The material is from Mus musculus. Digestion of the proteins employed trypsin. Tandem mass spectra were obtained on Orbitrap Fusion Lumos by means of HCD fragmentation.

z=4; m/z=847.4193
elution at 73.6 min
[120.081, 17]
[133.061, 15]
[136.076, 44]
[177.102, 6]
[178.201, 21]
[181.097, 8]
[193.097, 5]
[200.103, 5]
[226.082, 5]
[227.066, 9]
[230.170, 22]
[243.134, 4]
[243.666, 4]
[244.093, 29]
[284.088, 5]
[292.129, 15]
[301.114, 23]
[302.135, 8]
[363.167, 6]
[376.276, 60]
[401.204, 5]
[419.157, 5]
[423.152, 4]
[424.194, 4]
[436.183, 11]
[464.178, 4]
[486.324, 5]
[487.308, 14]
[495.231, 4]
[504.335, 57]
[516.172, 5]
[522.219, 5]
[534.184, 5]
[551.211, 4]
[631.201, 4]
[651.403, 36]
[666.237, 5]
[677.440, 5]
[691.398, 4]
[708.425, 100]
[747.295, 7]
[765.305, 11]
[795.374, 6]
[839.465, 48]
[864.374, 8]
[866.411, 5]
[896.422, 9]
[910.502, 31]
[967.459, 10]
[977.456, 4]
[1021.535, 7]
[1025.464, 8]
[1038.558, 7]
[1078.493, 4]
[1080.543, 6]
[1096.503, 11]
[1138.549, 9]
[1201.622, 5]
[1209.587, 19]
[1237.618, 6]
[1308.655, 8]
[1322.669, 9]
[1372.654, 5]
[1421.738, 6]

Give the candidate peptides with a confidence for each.
#1 DQGYSDVVLETGSVQHSAQALYQAMGFQK(+229.16) (prob. 0.99)

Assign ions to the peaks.
120.081 Imm-F; 136.076 Imm-Y; 200.103 internal-AQ; 226.082 b2-H2O+; 227.066 b2-NH3+; 230.170 whole tag; 243.134 internal-LE; 244.093 b2+; 284.088 b3-NH3+; 292.129 internal-YQ; 301.114 b3+; 302.135 internal-SDV; 363.167 internal-YQA; 376.276 y1+; 401.204 internal-SDVV; 423.152 internal-GYSD; 424.194 internal-QHSA; 436.183 a4+; 464.178 b4+; 486.324 y2-H2O+; 487.308 y2-NH3+; 504.335 y2+; 534.184 b5-NH3+; 551.211 b5+; 651.403 y3+; 666.237 b6+; 691.398 y4-NH3+; 708.425 y4+; 747.295 b7-H2O+; 765.305 b7+; 839.465 y5+; 864.374 b8+; 910.502 y6+; 977.456 b9+; 1021.535 y7-NH3+; 1038.558 y7+; 1201.622 y8+

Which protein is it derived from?
N-acetyltransferase family 8 member 2 (Nat8f2, Q8CHQ9), residues 166 to 194.